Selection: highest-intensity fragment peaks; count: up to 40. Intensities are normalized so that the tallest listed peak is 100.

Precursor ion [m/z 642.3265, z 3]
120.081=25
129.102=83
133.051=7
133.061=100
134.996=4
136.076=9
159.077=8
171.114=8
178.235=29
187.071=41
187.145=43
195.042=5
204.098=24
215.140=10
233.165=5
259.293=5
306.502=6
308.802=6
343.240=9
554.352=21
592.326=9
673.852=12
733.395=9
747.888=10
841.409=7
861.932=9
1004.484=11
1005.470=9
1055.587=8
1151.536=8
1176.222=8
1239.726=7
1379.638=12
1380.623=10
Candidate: TIKPDTKAAQEYFIDAN 0.90
Molecular formula: C86H133N21O29
Calculated mass: 1923.9578 Da
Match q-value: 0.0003
Order not fixed by the main ion series: T1-I2, P4-E11, F13-D15
Assigned peaks: 133.061 = y1+, 204.098 = y2+, 215.140 = b2+, 343.240 = b3+, 592.326 = b11++, 673.852 = b12++, 187.071 = y2-NH3+, 187.145 = a2+, 120.081 = F immonium, 136.076 = Y immonium

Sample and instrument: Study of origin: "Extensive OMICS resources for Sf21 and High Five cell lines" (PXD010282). Species in the dataset: Spodoptera frugiperda and Trichoplusia ni. Sample conditions: strain: High Five; material: cells; extract: tryptic peptides, high pH reversed-phase prefractionated; method: MaxQuant Andromeda peak list, HCD FTMS. Enzyme: trypsin. Fragments with a clear isotope pattern were recalculated as singly charged ions.